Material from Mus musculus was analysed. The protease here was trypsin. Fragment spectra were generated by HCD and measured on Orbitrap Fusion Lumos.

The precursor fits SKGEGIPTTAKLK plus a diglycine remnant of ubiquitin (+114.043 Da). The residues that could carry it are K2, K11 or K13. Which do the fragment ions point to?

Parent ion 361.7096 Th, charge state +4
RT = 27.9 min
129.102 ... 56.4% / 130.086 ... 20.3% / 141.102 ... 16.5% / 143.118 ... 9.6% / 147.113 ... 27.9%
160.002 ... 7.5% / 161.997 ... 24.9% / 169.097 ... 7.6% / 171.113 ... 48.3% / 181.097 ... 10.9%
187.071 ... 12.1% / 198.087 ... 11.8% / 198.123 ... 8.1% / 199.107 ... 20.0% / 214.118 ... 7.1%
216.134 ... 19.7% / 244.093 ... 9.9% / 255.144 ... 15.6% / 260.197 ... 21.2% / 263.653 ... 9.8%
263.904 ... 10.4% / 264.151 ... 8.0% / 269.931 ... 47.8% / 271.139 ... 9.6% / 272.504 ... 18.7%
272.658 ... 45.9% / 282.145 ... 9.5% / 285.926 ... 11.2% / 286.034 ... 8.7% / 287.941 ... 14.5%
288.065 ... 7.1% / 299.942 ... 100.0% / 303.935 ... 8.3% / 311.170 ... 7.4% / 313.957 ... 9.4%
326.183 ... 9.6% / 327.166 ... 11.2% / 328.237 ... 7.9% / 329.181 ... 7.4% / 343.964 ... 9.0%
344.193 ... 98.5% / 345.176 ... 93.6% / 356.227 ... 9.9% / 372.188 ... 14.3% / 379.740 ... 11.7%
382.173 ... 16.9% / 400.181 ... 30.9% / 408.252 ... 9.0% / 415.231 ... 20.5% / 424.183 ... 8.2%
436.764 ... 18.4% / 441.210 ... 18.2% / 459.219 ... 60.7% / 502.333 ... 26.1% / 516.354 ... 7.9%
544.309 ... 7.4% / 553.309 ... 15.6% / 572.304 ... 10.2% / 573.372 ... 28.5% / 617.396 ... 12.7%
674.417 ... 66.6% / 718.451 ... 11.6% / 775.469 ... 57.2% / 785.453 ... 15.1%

The assignment to K11 agrees with y1 at 147.113 and y2 at 260.197, while the assignment to K13 does not. The evidence from b5 at 459.219, y5 at 674.417 and y6 at 775.469 fits K11 and not K2. The modification is assigned to K11: SKGEGIPTTAK[+114.0429]LK.

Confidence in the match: 99%
Peak assignments: 129.102 y1-H2O, 130.086 y1-NH3, 147.113 y1, 198.123 b2-H2O, 199.107 b2-NH3, 216.134 b2, 244.093 int. GEG, 255.144 b3-H2O, 260.197 y2, 372.188 int. KGEG, 415.231 int. TAK[+114.0429], 436.764 y7 2+, 441.210 b5-H2O, 459.219 b5, 502.333 y3, 544.309 a6, 572.304 b6, 573.372 y4, 674.417 y5, 775.469 y6